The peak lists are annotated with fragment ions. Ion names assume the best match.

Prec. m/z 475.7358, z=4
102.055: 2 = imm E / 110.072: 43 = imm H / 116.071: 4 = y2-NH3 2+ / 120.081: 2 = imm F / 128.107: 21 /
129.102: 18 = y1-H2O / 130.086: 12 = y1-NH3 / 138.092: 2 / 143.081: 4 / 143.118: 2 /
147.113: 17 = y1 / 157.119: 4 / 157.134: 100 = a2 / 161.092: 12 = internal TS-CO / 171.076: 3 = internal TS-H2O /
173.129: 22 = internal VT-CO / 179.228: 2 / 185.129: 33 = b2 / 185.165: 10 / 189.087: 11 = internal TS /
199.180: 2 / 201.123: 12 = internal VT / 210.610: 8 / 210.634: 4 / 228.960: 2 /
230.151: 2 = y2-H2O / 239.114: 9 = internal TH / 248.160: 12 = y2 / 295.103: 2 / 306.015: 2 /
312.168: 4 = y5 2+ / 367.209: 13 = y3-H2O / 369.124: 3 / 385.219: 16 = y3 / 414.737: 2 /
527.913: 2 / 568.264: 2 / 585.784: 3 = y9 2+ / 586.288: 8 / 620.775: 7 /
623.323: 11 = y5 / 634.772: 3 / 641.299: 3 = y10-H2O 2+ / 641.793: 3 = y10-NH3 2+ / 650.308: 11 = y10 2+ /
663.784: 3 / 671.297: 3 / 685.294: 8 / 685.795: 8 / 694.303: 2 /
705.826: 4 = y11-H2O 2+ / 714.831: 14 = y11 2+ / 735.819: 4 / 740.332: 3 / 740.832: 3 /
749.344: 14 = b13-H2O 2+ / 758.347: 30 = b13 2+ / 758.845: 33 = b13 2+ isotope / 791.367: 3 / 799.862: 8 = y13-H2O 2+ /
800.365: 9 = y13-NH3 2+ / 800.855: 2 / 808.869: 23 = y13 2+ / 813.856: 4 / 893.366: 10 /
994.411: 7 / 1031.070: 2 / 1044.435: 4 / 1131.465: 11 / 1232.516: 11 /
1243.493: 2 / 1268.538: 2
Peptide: ALVTSEEFREDTHHTK
Chance of being right: 99%
Modifications: none
Molecular formula: C81H126N24O29
Monoisotopic mass: 1898.9123 Da
Observed mass: 1898.914 Da
Residues the ladder does not order: A1-L2, T4-S5, F8-D11, T12-H13

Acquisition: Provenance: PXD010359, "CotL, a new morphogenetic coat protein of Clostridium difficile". The sample was obtained from Clostridioides difficile 630. Recorded for this sample: strain: 630; material: spores; extract: total spore proteins, urea 8 M. Proteins were digested with trypsin. MS instrument: Q Exactive HF | fragmentation: HCD.